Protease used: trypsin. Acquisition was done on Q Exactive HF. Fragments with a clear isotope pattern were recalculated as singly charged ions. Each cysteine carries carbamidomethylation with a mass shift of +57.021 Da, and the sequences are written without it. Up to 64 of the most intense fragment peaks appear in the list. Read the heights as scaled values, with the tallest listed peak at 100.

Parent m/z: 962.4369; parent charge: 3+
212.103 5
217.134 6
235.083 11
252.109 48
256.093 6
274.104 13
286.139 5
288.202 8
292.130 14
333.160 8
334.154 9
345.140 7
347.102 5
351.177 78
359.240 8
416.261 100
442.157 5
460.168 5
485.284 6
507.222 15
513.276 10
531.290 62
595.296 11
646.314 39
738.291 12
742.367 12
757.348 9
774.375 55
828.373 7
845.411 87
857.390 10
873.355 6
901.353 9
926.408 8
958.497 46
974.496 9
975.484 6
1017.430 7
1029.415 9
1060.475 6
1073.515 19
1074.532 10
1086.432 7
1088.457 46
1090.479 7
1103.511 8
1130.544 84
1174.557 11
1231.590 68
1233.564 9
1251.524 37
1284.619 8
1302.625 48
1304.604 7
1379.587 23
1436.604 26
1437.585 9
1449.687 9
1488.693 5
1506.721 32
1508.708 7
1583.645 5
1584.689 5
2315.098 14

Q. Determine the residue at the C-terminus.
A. The residue is arginine (R).

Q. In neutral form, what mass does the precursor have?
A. 2884.289 Da [(m/z − 1.00728) × 3].

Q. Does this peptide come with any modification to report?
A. Yes, it has deamidation on N22.

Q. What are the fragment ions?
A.
* 288.202 = y2 +IR
* 359.240 = y3 +A
* 416.261 = y4 +G
* 531.290 = y5 +N(+0.98)
* 646.314 = y6 +D
* 774.375 = y7 +Q
* 845.411 = y8 +A
* 958.497 = y9 +L
* 1073.515 = y10 +D
* 1130.544 = y11 +G
* 1231.590 = y12 +T
* 1302.625 = y13 +A
* 1449.687 = y14 +F
* 1506.721 = y15 +G
* 252.109 = b2 +NH
* 351.177 = b3 +V
* 595.296 = b5 +PF
* 742.367 = b6 +F
* 857.390 = b7 +D
* 1017.430 = b8 +C
* 1088.457 = b9 +A
* 1251.524 = b10 +Y
* 1379.587 = b11 +Q
* 1436.604 = b12 +G
* 757.348 = y7-NH3
* 1284.619 = y13-H2O
* 1488.693 = y15-H2O
* 235.083 = b2-NH3
* 334.154 = b3-NH3
* 256.093 = TGD-H2O internal
* 274.104 = TGD internal
* 286.139 = GDL internal
* 292.130 = YQ internal
* 345.140 = ATGD internal
* 347.102 = DCA internal
* 507.222 = PFFD internal
* 738.291 = PFFDCA internal

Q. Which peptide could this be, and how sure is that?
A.
  NHVPFFDCAYQGFATGDLAQDN(+0.98)GAIR - confident

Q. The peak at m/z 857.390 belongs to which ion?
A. Ion: b7. m/z: 857.390. Corresponds to the first 7 residues (NHVPFFD), charge 1+.

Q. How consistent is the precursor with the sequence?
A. +0.5 ppm, based on a calculated m/z of 962.4364.